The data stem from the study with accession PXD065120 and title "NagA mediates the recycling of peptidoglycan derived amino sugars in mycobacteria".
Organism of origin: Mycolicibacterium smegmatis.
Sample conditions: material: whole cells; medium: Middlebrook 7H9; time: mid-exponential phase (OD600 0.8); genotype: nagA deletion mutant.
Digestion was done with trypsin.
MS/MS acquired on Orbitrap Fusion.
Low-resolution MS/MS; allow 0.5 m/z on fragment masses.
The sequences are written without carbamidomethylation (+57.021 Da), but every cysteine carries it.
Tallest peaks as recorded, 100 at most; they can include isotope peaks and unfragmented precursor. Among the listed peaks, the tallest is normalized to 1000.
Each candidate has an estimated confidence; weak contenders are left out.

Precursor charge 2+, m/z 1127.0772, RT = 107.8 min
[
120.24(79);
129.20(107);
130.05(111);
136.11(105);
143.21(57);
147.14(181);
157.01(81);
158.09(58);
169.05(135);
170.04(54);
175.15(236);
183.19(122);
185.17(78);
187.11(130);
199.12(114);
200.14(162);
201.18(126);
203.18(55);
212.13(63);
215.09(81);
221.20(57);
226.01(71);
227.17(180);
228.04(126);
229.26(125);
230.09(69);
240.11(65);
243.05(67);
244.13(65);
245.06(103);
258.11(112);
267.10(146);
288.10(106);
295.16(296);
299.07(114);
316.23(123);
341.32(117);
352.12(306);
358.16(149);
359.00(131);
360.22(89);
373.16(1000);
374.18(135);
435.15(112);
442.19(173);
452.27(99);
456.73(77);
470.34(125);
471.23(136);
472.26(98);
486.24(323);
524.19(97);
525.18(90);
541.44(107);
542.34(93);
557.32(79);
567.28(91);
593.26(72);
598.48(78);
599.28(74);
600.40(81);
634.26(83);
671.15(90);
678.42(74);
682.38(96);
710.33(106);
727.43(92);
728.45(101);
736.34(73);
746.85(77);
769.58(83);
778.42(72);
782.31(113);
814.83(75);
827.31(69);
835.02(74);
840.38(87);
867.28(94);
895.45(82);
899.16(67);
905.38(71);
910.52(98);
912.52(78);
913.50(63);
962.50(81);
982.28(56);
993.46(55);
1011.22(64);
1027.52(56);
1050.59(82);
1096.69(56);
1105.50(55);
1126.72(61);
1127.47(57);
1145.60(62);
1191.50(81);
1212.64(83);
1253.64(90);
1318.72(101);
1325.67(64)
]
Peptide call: M[Oxidation]FGFTAADALGQSLDLIIPEK
Confidence in the match: 0.99
Could also be: none
Molecular formula: C102H161N23O32S
Calculated monoisotopic mass: 2252.1399 Da
Explained intensity: 28%
Bond coverage: 9 of 20
Fragment annotation:
* 130.05 = y1-NH3
* 147.14 = y1
* 258.11 = y2-H2O
* 267.10 = a2
* 295.16 = b2
* 352.12 = b3
* 373.16 = y3
* 374.18 = y3 iso1
* 471.23 = a4
* 486.24 = y4
* 671.15 = b6
* 1027.52 = y9
* 1212.64 = y11
* 1325.67 = y12